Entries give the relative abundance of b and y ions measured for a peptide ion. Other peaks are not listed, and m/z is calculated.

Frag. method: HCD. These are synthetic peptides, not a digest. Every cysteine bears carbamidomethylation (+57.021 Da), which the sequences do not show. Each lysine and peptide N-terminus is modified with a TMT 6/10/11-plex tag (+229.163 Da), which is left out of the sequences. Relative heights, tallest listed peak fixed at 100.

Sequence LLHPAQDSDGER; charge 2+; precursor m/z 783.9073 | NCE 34
175.119 (29) (y1)
343.254 (70) (b1)
361.183 (97) (y3)
456.338 (89) (b2)
502.790 (3) (b7^2+)
556.242 (5) (y10^2+)
563.242 (54) (y5)
593.397 (89) (b3)
603.819 (5) (b9^2+)
632.330 (3) (b10^2+)
678.269 (3) (y6)
696.852 (4) (b11^2+)
806.328 (4) (y7)
877.365 (7) (y8)
889.546 (4) (b6)
974.417 (100) (y9)
1004.573 (21) (b7)
1111.476 (25) (y10)
1206.632 (20) (b9)
1224.560 (17) (y11)
1392.696 (5) (b11)

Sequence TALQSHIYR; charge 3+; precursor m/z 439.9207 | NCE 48
175.119 (41) (y1)
294.666 (4) (y4^2+)
331.218 (72) (b1)
338.182 (33) (y2)
402.255 (100) (b2)
451.266 (21) (y3)
515.339 (25) (b3)
588.325 (5) (y4)
643.398 (7) (b4)
675.357 (4) (y5)
803.416 (1) (y6)

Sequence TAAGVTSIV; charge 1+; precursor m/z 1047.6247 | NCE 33
231.170 (2) (y2)
331.218 (35) (b1)
402.255 (53) (b2)
473.292 (58) (b3)
530.314 (93) (b4)
629.382 (100) (b5)
717.414 (2) (y8)
730.430 (60) (b6)
817.462 (74) (b7)
930.546 (32) (b8)

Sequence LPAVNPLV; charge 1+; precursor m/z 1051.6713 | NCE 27
328.223 (9) (y3)
343.254 (47) (b1)
440.307 (3) (b2)
442.266 (9) (y4)
511.344 (21) (b3)
610.413 (62) (b4)
709.424 (69) (y7)
724.456 (100) (b5)
821.508 (6) (b6)
934.592 (18) (b7)

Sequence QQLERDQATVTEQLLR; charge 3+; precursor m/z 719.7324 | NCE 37
175.119 (100) (y1)
288.203 (14) (y2)
358.229 (29) (b1)
401.287 (10) (y3)
442.761 (10) (b5^2+)
486.287 (33) (b2)
500.275 (33) (b6^2+)
529.346 (38) (y4)
599.371 (24) (b3)
599.823 (14) (b8^2+)
650.346 (29) (b9^2+)
658.388 (19) (y5)
699.881 (29) (b10^2+)
715.392 (24) (y12^2+)
728.414 (43) (b4)
750.404 (19) (b11^2+)
759.436 (38) (y6)
779.913 (5) (y13^2+)
814.926 (43) (b12^2+)
836.455 (10) (y14^2+)
858.504 (24) (y7)
878.955 (52) (b13^2+)
900.484 (14) (y15^2+)
935.497 (14) (b14^2+)
959.552 (33) (y8)
992.039 (14) (b15^2+)
1030.589 (24) (y9)
1158.648 (24) (y10)
1273.675 (10) (y11)

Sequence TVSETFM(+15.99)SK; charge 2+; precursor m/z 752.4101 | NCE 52
331.218 (100) (b1)
376.276 (42) (y1)
430.286 (40) (b2)
463.308 (16) (y2)
517.318 (34) (b3)
646.361 (26) (b4)
747.409 (9) (b5)
894.477 (1) (b6)